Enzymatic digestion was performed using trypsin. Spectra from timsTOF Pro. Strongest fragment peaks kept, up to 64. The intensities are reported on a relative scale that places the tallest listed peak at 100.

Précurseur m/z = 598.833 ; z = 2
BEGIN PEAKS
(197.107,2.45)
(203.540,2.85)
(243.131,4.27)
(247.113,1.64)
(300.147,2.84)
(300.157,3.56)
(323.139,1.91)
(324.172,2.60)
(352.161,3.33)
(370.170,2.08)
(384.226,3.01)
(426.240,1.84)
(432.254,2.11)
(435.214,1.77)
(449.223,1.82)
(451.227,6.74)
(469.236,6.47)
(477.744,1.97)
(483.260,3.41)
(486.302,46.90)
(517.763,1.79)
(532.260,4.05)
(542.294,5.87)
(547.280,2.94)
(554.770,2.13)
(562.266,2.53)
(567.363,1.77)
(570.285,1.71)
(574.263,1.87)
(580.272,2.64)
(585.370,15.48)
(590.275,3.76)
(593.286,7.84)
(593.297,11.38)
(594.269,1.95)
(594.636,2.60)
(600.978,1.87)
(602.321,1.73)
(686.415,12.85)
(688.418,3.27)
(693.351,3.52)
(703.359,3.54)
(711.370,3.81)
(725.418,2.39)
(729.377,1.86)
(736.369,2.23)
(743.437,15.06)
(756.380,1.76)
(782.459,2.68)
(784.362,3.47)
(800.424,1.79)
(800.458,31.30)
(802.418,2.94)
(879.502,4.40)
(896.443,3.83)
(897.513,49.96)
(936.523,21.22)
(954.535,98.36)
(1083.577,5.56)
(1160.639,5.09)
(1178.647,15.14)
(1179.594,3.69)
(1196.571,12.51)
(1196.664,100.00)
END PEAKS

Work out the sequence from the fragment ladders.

The neutral mass of the precursor (m/z 598.833, 2+) is 1195.651 Da.

y ladder (C-terminus first), start = water + proton (19.018):
y? 486.302: +467.284 = an unassigned stretch
y? 585.370: +99.068 = V
y? 686.415: +101.045 = T
y? 743.437: +57.022 = G
y? 800.458: +57.021 = G
y? 897.513: +97.055 = P
y? 954.535: +57.022 = G
y? 1083.577: +129.042 = E
Last y ion to whole peptide (MH+): 113.08 = L/I

b series, N-terminal residue first, counted from a proton (1.007):
b2 243.131: +242.124 = perhaps E + L/I, or K + N (order unknown)
b3 300.157: +57.026 = G
b? 711.370: +411.213 = an unassigned stretch
MH+ less water exceeds the last b ion by 467.28, corresponding to an unassigned stretch

These singly charged ions give only part of the sequence: LEGPGGTV[467.284 Da]. Read L as L or I.

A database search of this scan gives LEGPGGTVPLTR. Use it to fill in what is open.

- PLTR: calculated 467.286, observed 467.284
The peptide's calculated mass is 1195.656 Da.

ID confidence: very strong
Annotation: b2 (243.131); b3 (300.157); y4 (486.302); y11^2+ (542.294); y5-H2O (567.363); y5 (585.370); y6 (686.415); b8-H2O (693.351); b8 (711.370); y7-H2O (725.418); y7 (743.437); y8-H2O (782.459); y8 (800.458); y9-H2O (879.502); y9 (897.513); y10-H2O (936.523); y10 (954.535); y11 (1083.577); precursor (1196.664)